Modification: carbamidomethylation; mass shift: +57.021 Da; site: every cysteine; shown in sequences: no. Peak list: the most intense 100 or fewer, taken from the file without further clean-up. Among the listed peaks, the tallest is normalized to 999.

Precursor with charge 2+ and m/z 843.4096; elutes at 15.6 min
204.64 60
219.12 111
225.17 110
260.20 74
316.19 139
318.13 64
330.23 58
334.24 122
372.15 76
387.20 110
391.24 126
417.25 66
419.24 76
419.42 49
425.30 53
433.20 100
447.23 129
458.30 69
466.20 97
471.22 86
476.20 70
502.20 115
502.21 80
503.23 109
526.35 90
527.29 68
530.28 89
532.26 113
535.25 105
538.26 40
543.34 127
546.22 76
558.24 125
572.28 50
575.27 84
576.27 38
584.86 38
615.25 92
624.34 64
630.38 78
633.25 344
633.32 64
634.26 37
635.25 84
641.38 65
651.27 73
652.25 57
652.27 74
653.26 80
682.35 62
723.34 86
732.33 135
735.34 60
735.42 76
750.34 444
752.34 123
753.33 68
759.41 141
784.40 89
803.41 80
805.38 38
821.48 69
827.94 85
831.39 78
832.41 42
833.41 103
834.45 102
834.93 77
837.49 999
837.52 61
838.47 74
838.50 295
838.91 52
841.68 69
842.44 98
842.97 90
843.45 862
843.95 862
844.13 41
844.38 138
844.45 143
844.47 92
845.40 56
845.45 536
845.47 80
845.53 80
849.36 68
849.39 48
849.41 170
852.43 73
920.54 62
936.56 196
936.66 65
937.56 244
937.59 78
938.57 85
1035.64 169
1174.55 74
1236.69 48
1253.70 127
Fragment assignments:
y7^2 419.24
y3 425.30
b4 433.20
b5-18 502.20
y4 526.35
y5-17 624.34
b6-18 633.25
y5 641.38
b6 651.27
y6-17 723.34
b7-18 732.33
y13^2 735.42
b7 750.34
b8-18 831.39
b8-18 M+1 832.41
y7 837.49
b8 849.41
y8 936.56
y9 1035.64
y11-17 1236.69
y11 1253.70
Peptide matches:
  DTDTSMVVPVDTHIR (confidence 99%)
Modified residues: none; Chemical formula: C70H116N20O26S; Mass error: -2.6 ppm; Intensity explained: 29%; Protein match: Cytochrome c oxidase subunit 2 (COX2, P00410); Location: 162-176; Organism: Saccharomyces cerevisiae; Precursor neutral mass: 1684.805 Da; Cleavage: one end was not made by the enzyme; Order taken from the database: D1-T2, D3-T4, S5-M6, P9-V10, H13-R15

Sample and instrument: Sample from Saccharomyces cerevisiae. The sample: strain: BY4741; material: isolated vacuoles; genotype: vps35 deletion; time: stationary phase. Proteins were subjected to digestion with trypsin. Low-resolution MS/MS; allow 0.5 m/z on fragment masses.